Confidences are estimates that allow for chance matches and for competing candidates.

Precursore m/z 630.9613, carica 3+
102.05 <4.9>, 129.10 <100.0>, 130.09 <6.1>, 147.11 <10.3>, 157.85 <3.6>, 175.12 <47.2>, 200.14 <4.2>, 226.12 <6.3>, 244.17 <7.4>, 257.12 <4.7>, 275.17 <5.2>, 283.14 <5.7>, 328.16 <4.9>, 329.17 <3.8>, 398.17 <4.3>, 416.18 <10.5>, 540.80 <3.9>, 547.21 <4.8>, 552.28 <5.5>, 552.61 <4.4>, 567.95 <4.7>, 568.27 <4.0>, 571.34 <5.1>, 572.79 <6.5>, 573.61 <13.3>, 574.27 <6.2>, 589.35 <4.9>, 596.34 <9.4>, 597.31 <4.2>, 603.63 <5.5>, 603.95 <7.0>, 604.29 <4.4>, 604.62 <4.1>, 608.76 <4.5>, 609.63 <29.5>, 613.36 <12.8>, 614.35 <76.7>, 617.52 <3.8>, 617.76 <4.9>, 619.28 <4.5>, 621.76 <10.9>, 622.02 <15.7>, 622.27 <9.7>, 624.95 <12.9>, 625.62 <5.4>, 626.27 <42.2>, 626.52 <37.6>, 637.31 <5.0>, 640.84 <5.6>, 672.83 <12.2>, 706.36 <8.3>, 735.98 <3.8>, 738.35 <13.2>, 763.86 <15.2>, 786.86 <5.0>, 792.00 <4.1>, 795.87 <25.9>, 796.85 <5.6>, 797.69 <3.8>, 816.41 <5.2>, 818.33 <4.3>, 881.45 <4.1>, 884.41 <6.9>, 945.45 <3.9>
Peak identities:
- y1 +K, 147.11
- y3 +GA, 275.17
- y7, 816.41
- y8 +E, 945.45
- y10++ +AK, 572.79
- y11++ +E, 637.31
- y12++ +A, 672.83
- y13++ +M, 738.35
- y14++ +D, 795.87
- y15+++ +K, 573.61
- b4, 416.18
- b5 +M, 547.21
- b8 +AEA, 818.33
- y1-H2O, 129.10
- y1-NH3, 130.09
- y2-H2O, 200.14
- y8-CH4SO, 881.45
- y10-CH4SO++, 540.80
- y12-CH4SO++, 640.84
- y13-CH4SO++, 706.36
- y14-CH4SO++, 763.86
- y14-H2O++, 786.86
- b3-H2O, 283.14
- b4-H2O, 398.17
- precursor-CH4SO+++, 609.63
- precursor-H2O+++, 624.95
- E immonium, 102.05
Sequence: GDKDMAEAKEHM[+15.9949]KEGAK
Probability correct: 99%
PTMs: oxidation on M12
Precursor error: +0.5 ppm
Matched intensity: 45%
Cleavages seen: 11 of 16
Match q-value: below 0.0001
Protein's organism: Akkermansia muciniphila
Precursor neutral mass: 1889.862 Da
Order taken from the database: G1-D2, H11-E14, G15-A16

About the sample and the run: Species: Akkermansia muciniphila ATCC BAA-835. Conditions of this sample: strain: MucT (ATCC BAA-835); material: cells; medium: basal medium; treatment: vehicle control; time: 21 h. The proteins had been digested by trypsin. The mass spectrometer used was Orbitrap Exploris 480, with HCD as the fragmentation method.